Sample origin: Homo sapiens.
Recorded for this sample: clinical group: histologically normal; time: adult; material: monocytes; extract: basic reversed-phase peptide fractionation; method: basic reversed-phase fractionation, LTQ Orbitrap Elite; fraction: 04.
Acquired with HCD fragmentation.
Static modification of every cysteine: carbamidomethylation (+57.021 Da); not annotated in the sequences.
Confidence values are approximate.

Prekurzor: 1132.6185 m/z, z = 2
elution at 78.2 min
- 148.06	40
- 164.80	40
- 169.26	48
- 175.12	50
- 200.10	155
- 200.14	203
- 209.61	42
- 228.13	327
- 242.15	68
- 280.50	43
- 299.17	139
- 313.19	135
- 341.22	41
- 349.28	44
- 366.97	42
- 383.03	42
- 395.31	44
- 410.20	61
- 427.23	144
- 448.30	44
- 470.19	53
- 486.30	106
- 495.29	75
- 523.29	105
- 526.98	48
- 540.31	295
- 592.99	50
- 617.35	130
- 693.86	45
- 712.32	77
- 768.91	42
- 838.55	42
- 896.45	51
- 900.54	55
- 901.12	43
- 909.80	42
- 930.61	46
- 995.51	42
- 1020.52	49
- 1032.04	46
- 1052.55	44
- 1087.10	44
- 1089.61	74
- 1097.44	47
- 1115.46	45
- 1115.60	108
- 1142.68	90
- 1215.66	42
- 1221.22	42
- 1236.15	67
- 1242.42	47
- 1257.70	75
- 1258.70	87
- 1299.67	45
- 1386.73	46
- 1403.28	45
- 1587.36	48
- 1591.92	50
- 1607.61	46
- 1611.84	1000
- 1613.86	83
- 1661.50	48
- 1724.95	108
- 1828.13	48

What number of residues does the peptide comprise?
It contains 20 residues.

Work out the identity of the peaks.
175.12 → y1 +R
486.30 → y4 +PTL
617.35 → y5 +M
900.54 → y8 +ALV
1257.70 → y11 +DLE
1386.73 → y12 +E
693.86 → y12++
1611.84 → y14 +PQ
228.13 → b2 +NI
299.17 → b3 +A
427.23 → b4 +Q
540.31 → b5 +L
410.20 → b4-NH3
523.29 → b5-NH3
200.14 → a2
200.10 → int(AQ)
242.15 → int(QL)
313.19 → int(IAQ)
470.19 → int(PQED)
712.32 → int(PQEDLE)
1258.70 → y11 13C

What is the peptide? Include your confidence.
NIAQLLPQEDLEALVMPTLR (prob. 99%)